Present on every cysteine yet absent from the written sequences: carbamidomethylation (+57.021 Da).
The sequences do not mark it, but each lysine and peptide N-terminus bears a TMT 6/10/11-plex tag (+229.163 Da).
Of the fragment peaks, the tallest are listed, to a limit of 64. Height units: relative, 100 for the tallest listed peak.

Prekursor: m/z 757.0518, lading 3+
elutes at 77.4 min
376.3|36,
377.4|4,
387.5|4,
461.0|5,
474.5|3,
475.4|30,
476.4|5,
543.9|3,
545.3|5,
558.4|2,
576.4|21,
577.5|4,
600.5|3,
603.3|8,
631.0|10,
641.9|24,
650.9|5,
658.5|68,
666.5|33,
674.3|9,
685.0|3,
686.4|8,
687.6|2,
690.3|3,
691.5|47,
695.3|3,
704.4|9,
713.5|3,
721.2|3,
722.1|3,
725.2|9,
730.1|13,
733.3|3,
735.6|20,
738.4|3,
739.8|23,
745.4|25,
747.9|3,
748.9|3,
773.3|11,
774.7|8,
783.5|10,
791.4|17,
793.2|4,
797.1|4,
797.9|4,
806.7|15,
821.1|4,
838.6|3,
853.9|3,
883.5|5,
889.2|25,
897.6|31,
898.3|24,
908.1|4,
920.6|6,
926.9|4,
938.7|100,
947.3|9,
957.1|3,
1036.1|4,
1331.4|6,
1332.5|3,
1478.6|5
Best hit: AEDIPQM[+15.9949]DDAFSQTVK
Est. probability: 0.99
PTMs: oxidation on M7; Chemical formula: C92[13C]8H159N21[15N]2O34S; Theoretical neutral mass: 2268.1350 Da; Mass error: -0.6 ppm; Bonds covered: 10 of 15; Source protein: Myoferlin (MYOF, Q9NZM1); Position in protein: 367-382
Ion assignments: 376.3 (y1) | 475.4 (y2) | 576.4 (y3) | 704.4 (y4) | 791.4 (y5) | 938.7 (y6) | 806.7 (y12++) | 545.3 (b3) | 658.5 (b4) | 883.5 (b6) | 631.0 (b9++) | 666.5 (b10++) | 1478.6 (b11) | 739.8 (b11++) | 783.5 (b12++) | 898.3 (b14++) | 947.3 (b15++) | 558.4 (y3-H2O) | 686.4 (y4-H2O) | 685.0 (y10-H2O++) | 838.6 (b13-H2O++) | 889.2 (b14-H2O++) | 774.7 (b12-H2O++ or y5-NH3) | 377.4 (y1 isotope) | 476.4 (y2 isotope) | 577.5 (y3 isotope)

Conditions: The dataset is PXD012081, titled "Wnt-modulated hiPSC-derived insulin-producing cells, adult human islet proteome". Taxon: Homo sapiens. Experimental condition: run type: fraction series; material: hiPSC-derived pancreatic endocrine cells and adult pancreatic islets (mixed in TMT pool); extract: basic pH reversed-phase peptide fraction. The digest was prepared with trypsin. Setup: Orbitrap Fusion, CID. Low-resolution MS/MS; allow 0.5 m/z on fragment masses.